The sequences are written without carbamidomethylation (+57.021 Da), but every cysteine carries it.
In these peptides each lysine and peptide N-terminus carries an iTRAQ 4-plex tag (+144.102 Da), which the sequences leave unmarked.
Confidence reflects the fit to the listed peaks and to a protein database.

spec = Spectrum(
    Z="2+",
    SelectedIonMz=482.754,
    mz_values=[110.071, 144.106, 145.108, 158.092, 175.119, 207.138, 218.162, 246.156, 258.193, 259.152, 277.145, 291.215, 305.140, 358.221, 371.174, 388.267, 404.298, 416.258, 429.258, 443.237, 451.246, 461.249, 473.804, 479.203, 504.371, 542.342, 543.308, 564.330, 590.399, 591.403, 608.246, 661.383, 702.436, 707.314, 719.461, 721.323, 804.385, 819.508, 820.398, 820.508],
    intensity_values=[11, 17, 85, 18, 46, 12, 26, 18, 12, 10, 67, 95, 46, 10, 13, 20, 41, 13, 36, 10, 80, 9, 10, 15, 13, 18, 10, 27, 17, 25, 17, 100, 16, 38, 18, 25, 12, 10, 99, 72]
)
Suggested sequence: LVECSGR [0.90]
Modifications: only the fixed ones
Formula: C36[13C]3H69N12[15N]O13S
Cleavages seen: 4 of 6
Residues whose order the peaks leave open: C4-G6
Fragment matches: whole tag at 145.11; y1-NH3 at 158.09; y1 at 175.12; b1 at 258.19; y4 at 479.20; y5 at 608.25; y6 at 707.31

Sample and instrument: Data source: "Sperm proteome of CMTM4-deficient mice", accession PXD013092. Sample species: Mus musculus. Recorded for this sample: material: sperm; itraq mix: Cmtm4 knockout and wild type. Proteolytic enzyme: trypsin. The instrument used was Q Exactive.